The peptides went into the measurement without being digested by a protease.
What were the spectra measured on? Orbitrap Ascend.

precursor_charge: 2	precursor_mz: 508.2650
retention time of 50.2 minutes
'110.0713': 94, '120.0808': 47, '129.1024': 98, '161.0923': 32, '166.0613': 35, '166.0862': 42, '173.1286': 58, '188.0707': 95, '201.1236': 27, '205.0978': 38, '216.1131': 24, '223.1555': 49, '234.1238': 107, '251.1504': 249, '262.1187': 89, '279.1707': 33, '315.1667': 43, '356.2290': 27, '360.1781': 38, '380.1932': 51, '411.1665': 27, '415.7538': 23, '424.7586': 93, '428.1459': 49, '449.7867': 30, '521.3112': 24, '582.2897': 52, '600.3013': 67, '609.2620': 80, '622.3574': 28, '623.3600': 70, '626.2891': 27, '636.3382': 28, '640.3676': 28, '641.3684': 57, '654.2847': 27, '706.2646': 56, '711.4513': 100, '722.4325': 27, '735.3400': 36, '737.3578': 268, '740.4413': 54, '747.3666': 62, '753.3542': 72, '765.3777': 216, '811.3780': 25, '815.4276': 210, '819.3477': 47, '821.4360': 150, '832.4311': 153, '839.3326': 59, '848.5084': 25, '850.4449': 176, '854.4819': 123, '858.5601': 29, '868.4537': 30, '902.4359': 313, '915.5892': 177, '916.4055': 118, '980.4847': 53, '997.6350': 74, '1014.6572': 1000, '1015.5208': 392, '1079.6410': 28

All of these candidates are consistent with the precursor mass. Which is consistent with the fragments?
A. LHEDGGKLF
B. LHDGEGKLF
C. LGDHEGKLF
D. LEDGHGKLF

The answer is A, LHEDGGKLF. Matches (b and y ions) = 11 for A, 8 for B, 6 for C and 6 for D.

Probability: 99%
Peak assignments: 110.0713 immonium H; 120.0808 immonium F; 166.0862 y1; 223.1555 a2; 251.1504 b2; 279.1707 y2; 356.2290 GGKL internal; 360.1781 b7-H2O++; 380.1932 b3; 521.3112 y5; 609.2620 b6; 636.3382 y6; 737.3578 b7; 747.3666 y7-H2O; 765.3777 y7; 832.4311 b8-H2O; 850.4449 b8; 902.4359 y8; 1015.5208 p